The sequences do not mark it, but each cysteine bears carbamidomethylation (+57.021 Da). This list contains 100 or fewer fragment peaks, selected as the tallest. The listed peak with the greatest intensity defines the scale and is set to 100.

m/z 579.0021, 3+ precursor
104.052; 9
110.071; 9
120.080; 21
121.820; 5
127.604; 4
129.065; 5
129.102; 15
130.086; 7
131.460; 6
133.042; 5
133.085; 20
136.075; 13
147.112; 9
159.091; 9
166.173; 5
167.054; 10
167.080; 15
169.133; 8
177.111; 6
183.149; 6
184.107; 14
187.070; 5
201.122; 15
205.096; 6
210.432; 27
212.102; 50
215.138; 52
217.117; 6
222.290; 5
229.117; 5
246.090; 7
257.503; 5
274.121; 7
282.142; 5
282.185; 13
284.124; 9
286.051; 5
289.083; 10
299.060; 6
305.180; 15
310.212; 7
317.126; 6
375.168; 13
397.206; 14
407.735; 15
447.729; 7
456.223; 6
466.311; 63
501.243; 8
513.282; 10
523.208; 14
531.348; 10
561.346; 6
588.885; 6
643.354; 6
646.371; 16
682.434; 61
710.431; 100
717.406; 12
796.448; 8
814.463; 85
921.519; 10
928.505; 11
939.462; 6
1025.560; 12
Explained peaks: 147.112 (y1+ +K), 305.180 (y3+ +GT), 531.348 (y5+ +LI), 646.371 (y6+ +D), 717.406 (y7+ +A), 814.463 (y8+ +P), 407.735 (y8++), 928.505 (y9+ +N), 1025.560 (y10+ +P), 513.282 (y10++), 466.311 (b4+), 282.185 (b5++ +P), 710.431 (b6+ +F), 921.519 (b8+ +PN), 129.102 (y1-H2O+), 130.086 (y1-NH3+), 201.122 (y4-NH3++), 796.448 (y8-H2O+), 682.434 (a6+), 184.107 (int PN-CO), 187.070 (int AD), 212.102 (int PN), 229.117 (int DL), 284.124 (int PAD), 310.212 (int PLV), 397.206 (int PADL), 456.223 (int PFPN), 120.080 (imm(F))
Top candidate: RPLVPFPNPADLIGTK, probability 99%
PTMs: none | Formula: C81H131N21O21 | Error: +0.9 ppm | Protein: Pancreatic lipase-related protein 2-like isoform X1 (LOC116291758, A0A6P8HG68) | Position in protein: 51-66 | Neutral mass: 1733.984 Da | Residues whose order the peaks leave open: R1-V4, G14-T15

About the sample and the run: In terms of species, the sample is from Actinia fragacea. Recorded for this sample: extract: SDT buffer protein extract, trypsin digest. Digest: trypsin. Instrument used: Q Exactive HF.